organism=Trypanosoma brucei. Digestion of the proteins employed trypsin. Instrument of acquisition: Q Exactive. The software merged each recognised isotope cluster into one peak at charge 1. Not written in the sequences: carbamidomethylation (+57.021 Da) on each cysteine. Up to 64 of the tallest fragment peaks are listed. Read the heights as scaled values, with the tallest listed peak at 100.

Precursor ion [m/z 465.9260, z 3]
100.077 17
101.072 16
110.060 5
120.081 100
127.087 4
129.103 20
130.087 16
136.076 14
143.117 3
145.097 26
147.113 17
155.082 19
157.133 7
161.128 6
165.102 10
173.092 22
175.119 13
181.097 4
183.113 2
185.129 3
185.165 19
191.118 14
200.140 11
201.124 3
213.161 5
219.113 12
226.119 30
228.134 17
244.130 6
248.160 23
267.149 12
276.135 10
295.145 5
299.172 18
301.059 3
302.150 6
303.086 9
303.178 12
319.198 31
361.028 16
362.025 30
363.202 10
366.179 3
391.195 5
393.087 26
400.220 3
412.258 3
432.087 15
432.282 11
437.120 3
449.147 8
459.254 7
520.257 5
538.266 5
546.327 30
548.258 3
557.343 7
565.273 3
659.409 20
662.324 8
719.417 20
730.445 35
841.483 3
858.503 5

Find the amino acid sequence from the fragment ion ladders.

Precursor m/z = 465.9260, charge = 3+, neutral mass = 1394.756 Da.

y ions read from the C-terminal end; the starting point is water plus a proton (19.018):
y1 147.113: +128.095 = K
y2 248.160: +101.047 = T
y3 319.198: +71.038 = A
y4 432.282: +113.084 = L/I
y5 546.327: +114.045 = N
y6 659.409: +113.082 = L/I
y7 730.445: +71.036 = A
y8 858.503: +128.058 = Q
How far from the last y ion to MH+? 537.26 = a stretch of undetermined residues

b-ion ladder, read starting at the N-terminus, from a single proton (1.007):
b2 173.092: +172.085 = tentatively A + T, order unknown
b3 244.130: +71.038 = A
b4 391.195: +147.065 = F
b5 538.266: +147.071 = F

That gives [172.085 Da]AFFQALNLATK; these steps do not settle the rest. Read L as L or I.

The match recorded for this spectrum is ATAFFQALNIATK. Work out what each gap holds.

172.085 Da is AT, whose residues add up to 172.085.
Its calculated mass is 1394.756 Da, and the precursor gives 1394.756.

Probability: 99%
Peak identities: 101.072 -> Imm-Q, 120.081 -> Imm-F, 129.103 -> y1-H2O, 130.087 -> y1-NH3, 145.097 -> a2, 147.113 -> y1, 155.082 -> b2-H2O, 157.133 -> internal AL-CO, 173.092 -> b2, 185.129 -> internal AL, 191.118 -> internal AF-CO, 200.140 -> internal LN-CO, 219.113 -> internal AF, 226.119 -> b3-H2O, 228.134 -> internal LN, 244.130 -> b3, 248.160 -> y2, 267.149 -> internal FF-CO, 276.135 -> internal FQ, 295.145 -> internal FF, 299.172 -> internal ALN, 319.198 -> y3, 363.202 -> a4, 366.179 -> internal AFF, 391.195 -> b4, 400.220 -> internal NIAT, 412.258 -> internal ALNI, 432.282 -> y4, 520.257 -> b5-H2O, 538.266 -> b5, 546.327 -> y5, 659.409 -> y6, 730.445 -> y7, 841.483 -> y8-NH3, 858.503 -> y8